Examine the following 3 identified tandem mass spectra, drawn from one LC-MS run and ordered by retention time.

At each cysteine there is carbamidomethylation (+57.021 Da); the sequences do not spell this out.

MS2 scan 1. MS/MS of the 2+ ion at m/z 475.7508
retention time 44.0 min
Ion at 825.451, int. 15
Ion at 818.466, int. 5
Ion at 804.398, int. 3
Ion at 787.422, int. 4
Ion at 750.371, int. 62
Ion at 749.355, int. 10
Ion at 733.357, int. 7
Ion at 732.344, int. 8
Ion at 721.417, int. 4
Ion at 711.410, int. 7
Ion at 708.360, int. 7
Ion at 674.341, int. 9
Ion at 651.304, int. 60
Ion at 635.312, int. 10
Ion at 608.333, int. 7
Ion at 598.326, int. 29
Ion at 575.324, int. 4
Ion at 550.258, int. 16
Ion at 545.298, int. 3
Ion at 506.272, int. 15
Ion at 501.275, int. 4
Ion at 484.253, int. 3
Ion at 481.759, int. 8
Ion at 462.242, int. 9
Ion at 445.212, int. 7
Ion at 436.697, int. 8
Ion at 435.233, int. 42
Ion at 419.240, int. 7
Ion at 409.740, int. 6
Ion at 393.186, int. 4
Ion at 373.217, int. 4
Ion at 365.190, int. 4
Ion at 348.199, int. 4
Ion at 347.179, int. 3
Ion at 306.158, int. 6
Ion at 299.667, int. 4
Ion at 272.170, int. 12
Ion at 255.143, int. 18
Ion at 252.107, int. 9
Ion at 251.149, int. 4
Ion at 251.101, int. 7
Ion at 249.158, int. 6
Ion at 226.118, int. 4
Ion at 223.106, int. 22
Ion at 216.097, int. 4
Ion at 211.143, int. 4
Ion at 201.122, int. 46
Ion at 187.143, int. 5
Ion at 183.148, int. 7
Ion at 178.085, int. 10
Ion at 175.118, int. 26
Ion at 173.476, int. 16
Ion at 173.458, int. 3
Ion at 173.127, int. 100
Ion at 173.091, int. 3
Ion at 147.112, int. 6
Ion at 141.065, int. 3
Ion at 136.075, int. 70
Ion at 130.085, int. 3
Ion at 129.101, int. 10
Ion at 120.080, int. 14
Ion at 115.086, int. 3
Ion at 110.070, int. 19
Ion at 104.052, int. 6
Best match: SLVTDYPR
How sure: very high, 99%
Chemical formula: C42H67N11O14 | Precursor mass error: +0.2 ppm | Share of listed intensity explained: 53% | Cleavages seen: 6 of 7 | Protein: E1 ubiquitin-activating enzyme (ROHU_023509, A0A498MPV8) | Position in protein: 683-690
Matched peaks:
Ion at 825.451, int. 15 <?>
Ion at 818.466, int. 5 <?>
Ion at 804.398, int. 3 <?>
Ion at 787.422, int. 4 <?>
Ion at 750.371, int. 62 <y(6)>
Ion at 749.355, int. 10 <?>
Ion at 733.357, int. 7 <?>
Ion at 732.344, int. 8 <?>
Ion at 721.417, int. 4 <?>
Ion at 711.410, int. 7 <?>
Ion at 708.360, int. 7 <?>
Ion at 674.341, int. 9 <?>
Ion at 651.304, int. 60 <y(5)>
Ion at 635.312, int. 10 <?>
Ion at 608.333, int. 7 <?>
Ion at 598.326, int. 29 <?>
Ion at 575.324, int. 4 <?>
Ion at 550.258, int. 16 <y(4)>
Ion at 545.298, int. 3 <?>
Ion at 506.272, int. 15 <?>
Ion at 501.275, int. 4 <?>
Ion at 484.253, int. 3 <?>
Ion at 481.759, int. 8 <?>
Ion at 462.242, int. 9 <?>
Ion at 445.212, int. 7 <?>
Ion at 436.697, int. 8 <?>
Ion at 435.233, int. 42 <y(3)>
Ion at 419.240, int. 7 <?>
Ion at 409.740, int. 6 <?>
Ion at 393.186, int. 4 <?>
Ion at 373.217, int. 4 <?>
Ion at 365.190, int. 4 <?>
Ion at 348.199, int. 4 <?>
Ion at 347.179, int. 3 <?>
Ion at 306.158, int. 6 <?>
Ion at 299.667, int. 4 <?>
Ion at 272.170, int. 12 <y(2)>
Ion at 255.143, int. 18 <y(2)-NH3>
Ion at 252.107, int. 9 <?>
Ion at 251.149, int. 4 <?>
Ion at 251.101, int. 7 <?>
Ion at 249.158, int. 6 <?>
Ion at 226.118, int. 4 <?>
Ion at 223.106, int. 22 <?>
Ion at 216.097, int. 4 <?>
Ion at 211.143, int. 4 <?>
Ion at 201.122, int. 46 <b(2)>
Ion at 187.143, int. 5 <?>
Ion at 183.148, int. 7 <?>
Ion at 178.085, int. 10 <?>
Ion at 175.118, int. 26 <y(1)>
Ion at 173.476, int. 16 <?>
Ion at 173.458, int. 3 <?>
Ion at 173.127, int. 100 <a(2)>
Ion at 173.091, int. 3 <?>
Ion at 147.112, int. 6 <?>
Ion at 141.065, int. 3 <?>
Ion at 136.075, int. 70 <imm(Y)>
Ion at 130.085, int. 3 <?>
Ion at 129.101, int. 10 <?>
Ion at 120.080, int. 14 <?>
Ion at 115.086, int. 3 <?>
Ion at 110.070, int. 19 <?>
Ion at 104.052, int. 6 <?>
Likely co-fragmented peptide: YSPLHNLPQTPR (3+, m/z 474.92): b(2) 251.101, y(3) 373.217, y(4) 501.275, y(5) 598.326, y(6) 711.410, y(7) 825.451

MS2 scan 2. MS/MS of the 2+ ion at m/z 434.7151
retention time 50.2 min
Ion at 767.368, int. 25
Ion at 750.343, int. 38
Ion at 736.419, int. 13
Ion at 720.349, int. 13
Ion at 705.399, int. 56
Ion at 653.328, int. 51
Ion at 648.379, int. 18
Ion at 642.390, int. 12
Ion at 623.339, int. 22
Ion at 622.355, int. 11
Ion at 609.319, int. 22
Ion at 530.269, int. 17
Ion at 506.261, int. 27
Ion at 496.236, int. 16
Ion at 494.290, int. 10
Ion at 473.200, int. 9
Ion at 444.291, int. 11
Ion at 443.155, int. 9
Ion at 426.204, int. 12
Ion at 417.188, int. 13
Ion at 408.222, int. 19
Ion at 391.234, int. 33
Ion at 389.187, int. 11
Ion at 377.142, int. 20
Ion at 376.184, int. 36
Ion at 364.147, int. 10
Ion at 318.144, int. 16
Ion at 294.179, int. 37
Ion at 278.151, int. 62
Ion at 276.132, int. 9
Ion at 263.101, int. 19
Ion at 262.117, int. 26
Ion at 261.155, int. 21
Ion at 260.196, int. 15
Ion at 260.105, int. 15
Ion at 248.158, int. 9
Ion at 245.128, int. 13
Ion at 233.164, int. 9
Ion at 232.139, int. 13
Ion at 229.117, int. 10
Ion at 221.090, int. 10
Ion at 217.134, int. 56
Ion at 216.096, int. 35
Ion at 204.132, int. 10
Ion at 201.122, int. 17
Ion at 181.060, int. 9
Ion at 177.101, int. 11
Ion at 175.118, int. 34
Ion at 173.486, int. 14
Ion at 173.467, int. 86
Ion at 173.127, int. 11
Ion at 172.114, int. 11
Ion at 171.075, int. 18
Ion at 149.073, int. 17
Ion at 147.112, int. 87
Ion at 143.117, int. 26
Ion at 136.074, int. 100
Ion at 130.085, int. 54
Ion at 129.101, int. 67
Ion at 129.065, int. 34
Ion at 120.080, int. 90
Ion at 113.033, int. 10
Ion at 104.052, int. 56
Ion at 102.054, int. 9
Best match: TNFDLMK
How sure: very high, 99%
Chemical formula: C38H61N9O12S | Precursor mass error: -0.5 ppm | Share of listed intensity explained: 41% | Cleavages seen: 6 of 6 | Protein: Collagen alpha-6(VI) chain (H4Q32_017381, A0ABQ8LZM1) | Position in protein: 374-380
Matched peaks:
Ion at 767.368, int. 25 <y(6)>
Ion at 750.343, int. 38 <y(6)-NH3>
Ion at 736.419, int. 13 <?>
Ion at 720.349, int. 13 <?>
Ion at 705.399, int. 56 <?>
Ion at 653.328, int. 51 <y(5)>
Ion at 648.379, int. 18 <?>
Ion at 642.390, int. 12 <?>
Ion at 623.339, int. 22 <?>
Ion at 622.355, int. 11 <?>
Ion at 609.319, int. 22 <?>
Ion at 530.269, int. 17 <?>
Ion at 506.261, int. 27 <y(4)>
Ion at 496.236, int. 16 <?>
Ion at 494.290, int. 10 <?>
Ion at 473.200, int. 9 <?>
Ion at 444.291, int. 11 <?>
Ion at 443.155, int. 9 <?>
Ion at 426.204, int. 12 <?>
Ion at 417.188, int. 13 <?>
Ion at 408.222, int. 19 <?>
Ion at 391.234, int. 33 <y(3)>
Ion at 389.187, int. 11 <?>
Ion at 377.142, int. 20 <NFD internal>
Ion at 376.184, int. 36 <FDL internal>
Ion at 364.147, int. 10 <?>
Ion at 318.144, int. 16 <?>
Ion at 294.179, int. 37 <?>
Ion at 278.151, int. 62 <y(2)>
Ion at 276.132, int. 9 <?>
Ion at 263.101, int. 19 <?>
Ion at 262.117, int. 26 <?>
Ion at 261.155, int. 21 <?>
Ion at 260.196, int. 15 <?>
Ion at 260.105, int. 15 <?>
Ion at 248.158, int. 9 <?>
Ion at 245.128, int. 13 <?>
Ion at 233.164, int. 9 <?>
Ion at 232.139, int. 13 <?>
Ion at 229.117, int. 10 <?>
Ion at 221.090, int. 10 <?>
Ion at 217.134, int. 56 <?>
Ion at 216.096, int. 35 <b(2)>
Ion at 204.132, int. 10 <?>
Ion at 201.122, int. 17 <?>
Ion at 181.060, int. 9 <?>
Ion at 177.101, int. 11 <?>
Ion at 175.118, int. 34 <?>
Ion at 173.486, int. 14 <?>
Ion at 173.467, int. 86 <?>
Ion at 173.127, int. 11 <?>
Ion at 172.114, int. 11 <?>
Ion at 171.075, int. 18 <?>
Ion at 149.073, int. 17 <?>
Ion at 147.112, int. 87 <y(1)>
Ion at 143.117, int. 26 <?>
Ion at 136.074, int. 100 <?>
Ion at 130.085, int. 54 <y(1)-NH3>
Ion at 129.101, int. 67 <y(1)-H2O>
Ion at 129.065, int. 34 <?>
Ion at 120.080, int. 90 <imm(F)>
Ion at 113.033, int. 10 <?>
Ion at 104.052, int. 56 <imm(M)>
Ion at 102.054, int. 9 <?>

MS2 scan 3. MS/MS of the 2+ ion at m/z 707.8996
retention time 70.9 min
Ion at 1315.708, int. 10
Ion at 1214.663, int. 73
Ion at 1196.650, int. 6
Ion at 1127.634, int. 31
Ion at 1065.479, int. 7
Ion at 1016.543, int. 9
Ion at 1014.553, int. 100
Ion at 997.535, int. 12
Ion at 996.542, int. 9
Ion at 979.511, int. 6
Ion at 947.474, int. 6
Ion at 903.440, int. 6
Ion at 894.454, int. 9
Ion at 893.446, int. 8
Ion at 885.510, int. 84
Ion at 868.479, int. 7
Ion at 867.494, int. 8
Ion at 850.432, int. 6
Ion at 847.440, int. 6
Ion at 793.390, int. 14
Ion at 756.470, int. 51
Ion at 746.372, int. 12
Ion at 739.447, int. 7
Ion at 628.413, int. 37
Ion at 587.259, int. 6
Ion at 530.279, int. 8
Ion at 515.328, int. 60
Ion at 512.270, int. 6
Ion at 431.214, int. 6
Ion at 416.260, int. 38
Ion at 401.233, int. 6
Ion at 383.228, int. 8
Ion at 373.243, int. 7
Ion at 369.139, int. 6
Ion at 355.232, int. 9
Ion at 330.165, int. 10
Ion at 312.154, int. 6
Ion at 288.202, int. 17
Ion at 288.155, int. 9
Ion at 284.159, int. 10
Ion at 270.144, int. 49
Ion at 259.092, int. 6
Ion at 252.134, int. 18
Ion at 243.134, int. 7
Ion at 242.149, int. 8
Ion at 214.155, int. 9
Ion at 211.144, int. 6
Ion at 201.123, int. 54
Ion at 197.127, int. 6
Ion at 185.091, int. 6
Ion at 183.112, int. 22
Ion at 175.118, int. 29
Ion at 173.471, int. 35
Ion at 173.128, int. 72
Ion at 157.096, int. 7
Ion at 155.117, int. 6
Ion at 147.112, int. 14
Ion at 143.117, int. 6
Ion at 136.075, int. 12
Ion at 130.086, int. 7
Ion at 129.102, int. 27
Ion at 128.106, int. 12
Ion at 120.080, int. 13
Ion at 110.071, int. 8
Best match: VTSLEEQIVQLR
How sure: very high, 99%
Chemical formula: C61H107N17O21 | Precursor mass error: +1.3 ppm | Share of listed intensity explained: 74% | Cleavages seen: 11 of 11
Matched peaks:
Ion at 1315.708, int. 10 <y(11)>
Ion at 1214.663, int. 73 <y(10)>
Ion at 1196.650, int. 6 <y(10)-H2O>
Ion at 1127.634, int. 31 <y(9)>
Ion at 1065.479, int. 7 <?>
Ion at 1016.543, int. 9 <?>
Ion at 1014.553, int. 100 <y(8)>
Ion at 997.535, int. 12 <y(8)-NH3>
Ion at 996.542, int. 9 <y(8)-H2O>
Ion at 979.511, int. 6 <?>
Ion at 947.474, int. 6 <?>
Ion at 903.440, int. 6 <?>
Ion at 894.454, int. 9 <?>
Ion at 893.446, int. 8 <?>
Ion at 885.510, int. 84 <y(7)>
Ion at 868.479, int. 7 <y(7)-NH3>
Ion at 867.494, int. 8 <y(7)-H2O>
Ion at 850.432, int. 6 <?>
Ion at 847.440, int. 6 <?>
Ion at 793.390, int. 14 <?>
Ion at 756.470, int. 51 <y(6)>
Ion at 746.372, int. 12 <?>
Ion at 739.447, int. 7 <y(6)-NH3>
Ion at 628.413, int. 37 <y(5)>
Ion at 587.259, int. 6 <?>
Ion at 530.279, int. 8 <b(5)>
Ion at 515.328, int. 60 <y(4)>
Ion at 512.270, int. 6 <b(5)-H2O>
Ion at 431.214, int. 6 <TSLE internal>
Ion at 416.260, int. 38 <y(3)>
Ion at 401.233, int. 6 <b(4)>
Ion at 383.228, int. 8 <b(4)-H2O>
Ion at 373.243, int. 7 <a(4)>
Ion at 369.139, int. 6 <?>
Ion at 355.232, int. 9 <?>
Ion at 330.165, int. 10 <SLE internal>
Ion at 312.154, int. 6 <SLE-H2O internal>
Ion at 288.202, int. 17 <y(2)>
Ion at 288.155, int. 9 <b(3)>
Ion at 284.159, int. 10 <?>
Ion at 270.144, int. 49 <b(3)-H2O>
Ion at 259.092, int. 6 <EE internal>
Ion at 252.134, int. 18 <?>
Ion at 243.134, int. 7 <LE internal>
Ion at 242.149, int. 8 <QI internal>
Ion at 214.155, int. 9 <QI-CO internal>
Ion at 211.144, int. 6 <?>
Ion at 201.123, int. 54 <b(2)>
Ion at 197.127, int. 6 <?>
Ion at 185.091, int. 6 <?>
Ion at 183.112, int. 22 <b(2)-H2O>
Ion at 175.118, int. 29 <y(1)>
Ion at 173.471, int. 35 <?>
Ion at 173.128, int. 72 <a(2)>
Ion at 157.096, int. 7 <?>
Ion at 155.117, int. 6 <?>
Ion at 147.112, int. 14 <?>
Ion at 143.117, int. 6 <?>
Ion at 136.075, int. 12 <?>
Ion at 130.086, int. 7 <?>
Ion at 129.102, int. 27 <?>
Ion at 128.106, int. 12 <?>
Ion at 120.080, int. 13 <?>
Ion at 110.071, int. 8 <?>

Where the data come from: The sample comes from Labeo rohita. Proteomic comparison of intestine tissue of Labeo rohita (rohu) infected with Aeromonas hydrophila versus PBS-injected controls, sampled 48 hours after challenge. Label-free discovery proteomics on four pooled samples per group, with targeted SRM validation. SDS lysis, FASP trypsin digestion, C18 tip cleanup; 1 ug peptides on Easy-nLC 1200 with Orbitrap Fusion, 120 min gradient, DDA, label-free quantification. Sample details: material: intestine tissue; treatment: vehicle (PBS injection); time: 48 hours post infection. Cleaved with trypsin. For these measurements the instrument was Orbitrap Fusion and fragmentation was done by HCD.